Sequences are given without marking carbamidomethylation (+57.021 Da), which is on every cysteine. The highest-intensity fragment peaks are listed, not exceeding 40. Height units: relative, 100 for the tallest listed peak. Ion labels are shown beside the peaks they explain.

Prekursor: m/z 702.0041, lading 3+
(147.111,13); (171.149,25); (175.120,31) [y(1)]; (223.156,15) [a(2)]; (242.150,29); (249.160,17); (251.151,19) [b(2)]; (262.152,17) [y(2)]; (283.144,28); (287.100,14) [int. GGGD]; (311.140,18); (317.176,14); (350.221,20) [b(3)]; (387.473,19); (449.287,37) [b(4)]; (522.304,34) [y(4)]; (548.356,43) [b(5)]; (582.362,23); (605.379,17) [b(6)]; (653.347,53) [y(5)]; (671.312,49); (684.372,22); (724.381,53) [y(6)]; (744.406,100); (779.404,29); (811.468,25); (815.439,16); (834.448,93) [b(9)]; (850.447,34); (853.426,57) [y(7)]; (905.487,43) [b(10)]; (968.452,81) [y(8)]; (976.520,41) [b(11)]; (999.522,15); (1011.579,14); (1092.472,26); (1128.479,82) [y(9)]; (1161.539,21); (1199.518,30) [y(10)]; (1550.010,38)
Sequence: HIVVVGGGDAACDEAMFLSR, 99%
Formula: C89H142N26O29S2
Precursor error: +1.3 ppm
Backbone bonds with an ion: 15 of 19
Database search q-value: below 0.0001
Measured neutral mass: 2102.990 Da

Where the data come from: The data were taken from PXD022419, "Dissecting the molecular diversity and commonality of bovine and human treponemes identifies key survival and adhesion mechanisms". Experimental condition: organism: Treponema phagedenis; material: cell pellet. Proteolysis: trypsin. Acquisition instrument: Q Exactive.